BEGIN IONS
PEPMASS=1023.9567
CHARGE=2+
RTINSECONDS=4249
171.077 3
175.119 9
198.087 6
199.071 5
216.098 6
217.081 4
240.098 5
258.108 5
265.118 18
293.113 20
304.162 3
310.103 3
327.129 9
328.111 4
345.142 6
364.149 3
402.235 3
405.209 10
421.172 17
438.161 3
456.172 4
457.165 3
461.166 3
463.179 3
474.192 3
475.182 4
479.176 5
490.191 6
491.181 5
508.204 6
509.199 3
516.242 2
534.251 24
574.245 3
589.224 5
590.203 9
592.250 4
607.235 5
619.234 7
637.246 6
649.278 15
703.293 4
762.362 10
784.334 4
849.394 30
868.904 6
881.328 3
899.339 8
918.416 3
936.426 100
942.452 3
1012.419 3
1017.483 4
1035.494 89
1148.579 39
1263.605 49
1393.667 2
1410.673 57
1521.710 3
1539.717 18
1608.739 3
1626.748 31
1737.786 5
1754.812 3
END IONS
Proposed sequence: YEQSEFDIVSSLDETER
Confidence: secure
Monoisotopic mass: 2045.9066 Da | Precursor error: -3.8 ppm | Intensity explained: 90% | Protein's organism: Segatella baroniae | Residues whose order the peaks leave open: Y1-E2
Ion assignments:
175.119,y1
304.162,y2
405.209,y3
534.251,y4
649.278,y5
762.362,y6
849.394,y7
936.426,y8
1035.494,y9
1148.579,y10
1263.605,y11
1410.673,y12
1539.717,y13
1626.748,y14
1754.812,y15
293.113,b2
421.172,b3
508.204,b4
637.246,b5
899.339,b7
1012.419,b8
516.242,y4-H2O
918.416,y8-H2O
1017.483,y9-H2O
1521.710,y13-H2O
1608.739,y14-H2O
1737.786,y15-NH3
868.904,y15-H2O 2+
490.191,b4-H2O
491.181,b4-NH3
619.234,b5-H2O
881.328,b7-H2O
265.118,a2
198.087,int(QS-H2O)
199.071,int(SE-H2O)
216.098,int(QS)
217.081,int(SE)
240.098,int(EQ-H2O)
258.108,int(EQ)
327.129,int(EQS-H2O)
345.142,int(EQS)
364.149,int(SEF)
479.176,int(SEFD)

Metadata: Organism(s): Segatella baroniae B14. Sample conditions: strain: B14; material: cells; medium: M2-B. Proteolytic enzyme: trypsin. Instrument: Q Exactive HF (fragmentation by HCD).